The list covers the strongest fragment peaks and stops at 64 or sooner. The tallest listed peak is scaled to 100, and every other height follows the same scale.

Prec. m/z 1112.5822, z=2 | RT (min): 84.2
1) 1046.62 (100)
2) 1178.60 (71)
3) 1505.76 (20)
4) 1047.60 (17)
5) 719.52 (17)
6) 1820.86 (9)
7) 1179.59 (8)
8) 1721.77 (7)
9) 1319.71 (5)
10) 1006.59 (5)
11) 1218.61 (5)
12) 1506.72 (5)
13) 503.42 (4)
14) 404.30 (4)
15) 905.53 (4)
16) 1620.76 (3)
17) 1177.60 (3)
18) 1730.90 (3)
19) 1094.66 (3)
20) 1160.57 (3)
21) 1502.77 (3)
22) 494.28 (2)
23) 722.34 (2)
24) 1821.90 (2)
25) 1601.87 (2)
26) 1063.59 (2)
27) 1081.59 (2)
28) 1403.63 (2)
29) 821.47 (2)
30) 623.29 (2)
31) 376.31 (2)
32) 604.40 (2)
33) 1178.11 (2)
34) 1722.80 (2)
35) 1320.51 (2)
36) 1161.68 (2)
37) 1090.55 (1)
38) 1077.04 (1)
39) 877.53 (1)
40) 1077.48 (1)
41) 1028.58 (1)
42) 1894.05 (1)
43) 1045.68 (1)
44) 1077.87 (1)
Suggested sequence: [TMTpro]-VVTDWTGDPGAVVEYGVR - 99%
Formula: C94[13C]7H155N23[15N]2O31; Theoretical neutral mass: 2223.1496 Da; Intensity explained: 94%; Protein match: MaoC family protein (KY5_4770, A0A291QDZ2); Location: 70-87; Organism: Streptomyces formicae; Measured neutral mass: 2223.150 Da; Order not shown by the fragments: P9-A11, G16-R18
Interpreted peaks:
376.31: a(1)
404.30: b(1)
494.28: y(4)
503.42: b(2)
604.40: b(3)
623.29: y(5)
719.52: b(4)
722.34: y(6)
821.47: y(7)
905.53: b(5)
1006.59: b(6)
1028.58: y(10)-H2O
1046.62: y(10)
1047.60: y(10) 13C
1063.59: b(7)
1160.57: b(8)-H2O
1178.60: b(8)
1179.59: b(8) 13C
1218.61: y(12)
1319.71: y(13)
1403.63: b(11)
1502.77: b(12)
1505.76: y(14)
1506.72: y(14) 13C
1601.87: b(13)
1620.76: y(15)
1721.77: y(16)
1722.80: y(16) 13C
1730.90: b(14)
1820.86: y(17)
1821.90: y(17) 13C
1894.05: b(15)

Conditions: Species sampled: Streptomyces formicae. Recorded for this sample: material: whole-cell biomass; medium: SFM agar; time: 5 days growth. Digestion of the proteins employed trypsin. Which instrument and fragmentation? Orbitrap Eclipse and CID. Fragment masses are of low resolution, good to about 0.5 m/z.